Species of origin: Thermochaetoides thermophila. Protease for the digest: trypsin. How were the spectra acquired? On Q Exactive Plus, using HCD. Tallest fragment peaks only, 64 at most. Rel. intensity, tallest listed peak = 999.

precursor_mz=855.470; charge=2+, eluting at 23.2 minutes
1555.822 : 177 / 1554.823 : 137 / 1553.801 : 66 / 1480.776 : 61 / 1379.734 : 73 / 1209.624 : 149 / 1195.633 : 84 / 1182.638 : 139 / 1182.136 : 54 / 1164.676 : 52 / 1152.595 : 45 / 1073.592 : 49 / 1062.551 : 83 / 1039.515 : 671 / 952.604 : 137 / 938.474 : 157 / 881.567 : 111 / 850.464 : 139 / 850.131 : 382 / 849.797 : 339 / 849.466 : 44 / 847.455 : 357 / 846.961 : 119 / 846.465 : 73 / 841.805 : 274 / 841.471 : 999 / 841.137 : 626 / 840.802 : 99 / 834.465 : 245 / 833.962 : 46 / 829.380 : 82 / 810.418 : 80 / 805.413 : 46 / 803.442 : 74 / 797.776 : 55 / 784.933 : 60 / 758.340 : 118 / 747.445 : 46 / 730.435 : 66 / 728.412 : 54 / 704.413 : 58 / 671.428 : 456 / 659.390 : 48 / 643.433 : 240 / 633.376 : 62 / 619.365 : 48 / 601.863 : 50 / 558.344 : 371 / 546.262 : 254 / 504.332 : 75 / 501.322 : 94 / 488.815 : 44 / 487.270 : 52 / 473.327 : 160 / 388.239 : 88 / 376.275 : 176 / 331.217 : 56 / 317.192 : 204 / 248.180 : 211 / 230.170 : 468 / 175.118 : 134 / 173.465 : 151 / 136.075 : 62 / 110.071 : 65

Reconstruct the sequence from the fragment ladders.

With m/z 855.470 and charge 2+, the precursor has a neutral mass of 1708.925 Da.

y series, read from the C-terminus, beginning at water plus a proton (19.018):
y1 175.118: +156.100 = R
y3 317.192: +142.074 = maybe A + A
y5 546.262: +229.070 = a gap that may be D + N (this step gives no order)
y7 758.340: +212.078 = a gap that may be D + P (this step gives no order)
y8 829.380: +71.040 = A
y10 1039.515: +210.135 = a gap that may be L/I + P (this step gives no order)
y11 1152.595: +113.080 = L/I
y12 1209.624: +57.029 = G
y14 1379.734: +170.110 = a gap that may be A + V, or G + L/I (this step gives no order)
What is left from the last y ion to MH+: 330.20 = T with the terminal +229.16

b series, read from the N-terminus, beginning at a proton (1.007):
b1 331.217: +330.210 = T with the terminal +229.16
b2 388.239: +57.022 = G
b3 501.322: +113.083 = L/I
b4 558.344: +57.022 = G
b5 671.428: +113.084 = L/I
b7 881.567: +210.139 = a gap that may be L/I + P (this step gives no order)
b8 952.604: +71.037 = A
b10 1164.676: +212.072 = a gap that may be D + P (this step gives no order)

These singly charged ions give only part of the sequence: [TMT6plex]-TGLGL[gap 210.139]A[gap 212.072][gap 229.070][gap 142.074]R. L stands for leucine or isoleucine, which have the same mass.

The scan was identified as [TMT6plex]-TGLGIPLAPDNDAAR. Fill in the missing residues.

210.139: PL, 210.137 by calculation
212.072: PD, 212.080 by calculation
229.070: ND, 229.070 by calculation
142.074: AA, 142.074 by calculation
Peptide mass: 1708.931 Da (calculated).

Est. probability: 99%
Ion assignments: [(175.118, "y1"), (230.170, "cleaved tag"), (317.192, "y3"), (331.217, "b1"), (388.239, "b2"), (473.327, "a3"), (501.322, "b3"), (546.262, "y5"), (558.344, "b4"), (643.433, "a5"), (671.428, "b5"), (758.340, "y7"), (829.380, "y8"), (846.465, "prec-H2O++"), (846.961, "prec-NH3++"), (881.567, "b7"), (952.604, "b8"), (1039.515, "y10"), (1152.595, "y11"), (1164.676, "b10"), (1209.624, "y12"), (1379.734, "y14")]